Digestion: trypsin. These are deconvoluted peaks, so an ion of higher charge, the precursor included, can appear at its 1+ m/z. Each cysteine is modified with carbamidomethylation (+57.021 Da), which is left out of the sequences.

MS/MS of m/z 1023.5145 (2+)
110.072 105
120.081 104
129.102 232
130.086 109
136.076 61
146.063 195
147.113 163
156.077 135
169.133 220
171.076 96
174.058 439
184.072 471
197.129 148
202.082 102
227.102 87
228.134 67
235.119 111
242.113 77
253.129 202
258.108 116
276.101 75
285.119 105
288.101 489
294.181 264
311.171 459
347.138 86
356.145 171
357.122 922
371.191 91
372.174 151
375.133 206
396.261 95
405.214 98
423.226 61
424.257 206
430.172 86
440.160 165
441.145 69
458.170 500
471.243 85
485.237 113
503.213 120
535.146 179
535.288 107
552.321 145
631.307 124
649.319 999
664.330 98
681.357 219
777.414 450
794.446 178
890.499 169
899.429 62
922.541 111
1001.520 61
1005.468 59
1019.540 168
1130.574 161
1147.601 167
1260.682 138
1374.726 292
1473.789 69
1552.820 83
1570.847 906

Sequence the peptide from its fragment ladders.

Precursor m/z 1023.5145, charge 2+, neutral mass 2045.014 Da.

y series (read from the C-terminus; start 19.018, water plus a proton):
y1 147.113: +128.095 = K
y2 294.181: +147.068 = F
y3 423.226: +129.045 = E
y5 649.319: +226.093 = a gap that fits E + P (order open)
y6 777.414: +128.095 = K
y7 890.499: +113.085 = L/I
y8 1019.540: +129.041 = E
y9 1147.601: +128.061 = Q
y10 1260.682: +113.081 = L/I
y11 1374.726: +114.044 = N
y12 1473.789: +99.063 = V
y13 1570.847: +97.058 = P
How far from the last y ion to MH+? 475.17 = a gap, left open

b series, reading in from the N-terminus, initial value a proton (1.007):
b1 174.058: +173.051 = M with the terminal +42.01
b2 288.101: +114.043 = N
b3 375.133: +87.032 = S
b? 899.429: +524.296 = a gap, left open

Given the precursor mass, the b ion at 375.133 and the y ion at 1570.847 break bonds that are 101.05 apart: T

Putting the steps together: [Acetyl]-MNSTPVNLQELK(226.093 Da)EFK. This is not a full sequence. Leu and Ile weigh the same, so both are written L.

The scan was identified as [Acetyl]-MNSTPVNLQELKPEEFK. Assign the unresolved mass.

Gap 226.093 -> PE (226.095)
The peptide's calculated mass is 2045.014 Da.

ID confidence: 0.99
Peak assignments:
120.081 imm F
129.102 y_1-H2O
130.086 y_1-NH3
146.063 a_1
147.113 y_1
169.133 PV-CO internal
174.058 b_1
184.072 NS-H2O internal
197.129 PV internal
202.082 NS internal
227.102 PE internal
228.134 NL internal
258.108 QE internal
288.101 b_2
294.181 y_2
311.171 PVN internal
347.138 a_3
356.145 PEE internal
357.122 b_3-H2O
371.191 LQE internal
375.133 b_3
405.214 y_3-H2O
423.226 y_3
424.257 PVNL internal
458.170 b_4-H2O
485.237 NLQE internal
503.213 PEEF internal
631.307 y_5-H2O
649.319 y_5
681.357 PVNLQE internal
777.414 y_6
890.499 y_7
899.429 b_8
1019.540 y_8
1130.574 y_9-NH3
1147.601 y_9
1260.682 y_10
1374.726 y_11
1473.789 y_12
1570.847 y_13